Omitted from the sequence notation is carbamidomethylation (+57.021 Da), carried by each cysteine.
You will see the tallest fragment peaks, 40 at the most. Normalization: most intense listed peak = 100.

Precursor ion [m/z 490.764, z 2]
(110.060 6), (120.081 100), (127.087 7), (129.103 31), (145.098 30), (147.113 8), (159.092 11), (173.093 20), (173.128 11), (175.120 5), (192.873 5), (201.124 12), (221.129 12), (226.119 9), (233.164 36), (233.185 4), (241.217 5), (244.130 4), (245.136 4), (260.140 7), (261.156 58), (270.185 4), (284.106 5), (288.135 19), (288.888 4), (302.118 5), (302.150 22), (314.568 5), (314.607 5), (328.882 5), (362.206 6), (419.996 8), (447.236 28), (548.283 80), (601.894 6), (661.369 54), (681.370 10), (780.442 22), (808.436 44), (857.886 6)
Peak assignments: 120.081 F immonium, 129.103 y1-H2O, 145.098 a2, 147.113 y1, 159.092 W immonium, 173.093 b2, 244.130 y2-NH3, 260.140 TW-CO internal, 261.156 y2, 288.135 TW internal, 302.150 b3-H2O, 362.206 TFI internal, 447.236 y3, 548.283 y4, 661.369 y5, 808.436 y6
Sequences that fit: {"ATFITWNK": "99%"}
Molecular formula: C47H69N11O12; Theoretical neutral mass: 979.5127 Da; Intensity explained: 72%; Backbone bonds with an ion: 6 of 7; Source protein: Glycerol kinase 5 (GK5, Q6ZS86); Residues: 99-106; Organism: Homo sapiens; Observed mass: 979.513 Da

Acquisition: The material is from Homo sapiens. Protein cleavage by trypsin. The spectra were recorded with HCD fragmentation.